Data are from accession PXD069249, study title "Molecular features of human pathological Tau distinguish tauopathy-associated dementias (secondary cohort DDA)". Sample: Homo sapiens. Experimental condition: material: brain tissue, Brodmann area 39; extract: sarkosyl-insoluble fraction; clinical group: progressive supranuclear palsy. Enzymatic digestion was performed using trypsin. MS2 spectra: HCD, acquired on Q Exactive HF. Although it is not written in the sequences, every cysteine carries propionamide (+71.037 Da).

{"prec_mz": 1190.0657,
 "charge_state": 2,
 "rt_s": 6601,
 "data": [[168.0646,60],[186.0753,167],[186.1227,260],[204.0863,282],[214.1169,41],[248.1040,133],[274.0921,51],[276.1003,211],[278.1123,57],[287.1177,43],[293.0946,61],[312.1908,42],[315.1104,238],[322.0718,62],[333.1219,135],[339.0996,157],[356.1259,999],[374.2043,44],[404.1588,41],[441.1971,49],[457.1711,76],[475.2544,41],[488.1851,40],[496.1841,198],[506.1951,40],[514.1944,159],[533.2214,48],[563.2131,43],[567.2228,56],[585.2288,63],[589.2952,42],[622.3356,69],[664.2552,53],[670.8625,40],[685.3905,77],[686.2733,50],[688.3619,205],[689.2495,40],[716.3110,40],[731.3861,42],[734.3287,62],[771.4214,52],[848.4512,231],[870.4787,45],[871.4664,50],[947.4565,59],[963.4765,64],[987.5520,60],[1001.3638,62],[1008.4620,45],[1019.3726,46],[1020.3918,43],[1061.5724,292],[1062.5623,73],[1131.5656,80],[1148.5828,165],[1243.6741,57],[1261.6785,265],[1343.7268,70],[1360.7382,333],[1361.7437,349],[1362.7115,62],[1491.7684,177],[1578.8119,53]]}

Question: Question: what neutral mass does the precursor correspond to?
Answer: A neutral mass of 2378.117 Da follows from (m/z − 1.00728) × 2.

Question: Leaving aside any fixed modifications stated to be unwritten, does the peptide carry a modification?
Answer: None to report.

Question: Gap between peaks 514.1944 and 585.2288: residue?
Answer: gap=71.0344; residue=alanine (A); residue mass=71.0371

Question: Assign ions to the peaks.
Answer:
mz,ion
186.1227,internal-GK
214.1169,internal-NV
248.1040,internal-TC-CO
276.1003,internal-TC
278.1123,internal-YN
312.1908,internal-PTL
315.1104,internal-GTC-H2O
333.1219,internal-GTC
356.1259,y(2)
374.2043,b(4)
404.1588,internal-AGTC
457.1711,y(3)
475.2544,internal-PTLY
496.1841,y(4)-H2O
514.1944,y(4)
567.2228,y(5)-H2O
585.2288,y(5)
589.2952,internal-PTLYN
622.3356,b(12)-H2O^2+
685.3905,b(7)
686.2733,y(6)
688.3619,internal-PTLYNV
848.4512,b(8)
1001.3638,y(9)-H2O
1019.3726,y(9)
1061.5724,b(10)
1131.5656,b(11)-NH3
1148.5828,b(11)
1243.6741,b(12)-H2O
1261.6785,b(12)
1343.7268,b(13)-NH3
1360.7382,b(13)
1361.7437,b(13) iso1
1491.7684,b(14)
1578.8119,b(15)

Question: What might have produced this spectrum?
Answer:
1. STGKPTLYNVSLVMSDTAGTCY (99%)

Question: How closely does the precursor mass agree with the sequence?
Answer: Error in ppm: +1.4 (calculated m/z 1190.0640).

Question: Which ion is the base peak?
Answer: The signal at m/z 356.1259 corresponds to y(2), namely the last 2 residues (CY), charge 1+.

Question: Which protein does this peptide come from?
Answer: Immunoglobulin mu heavy chain (P0DOX6), residues 555 to 576.

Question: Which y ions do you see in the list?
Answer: y2, y3, y4, y5, y6 and y9.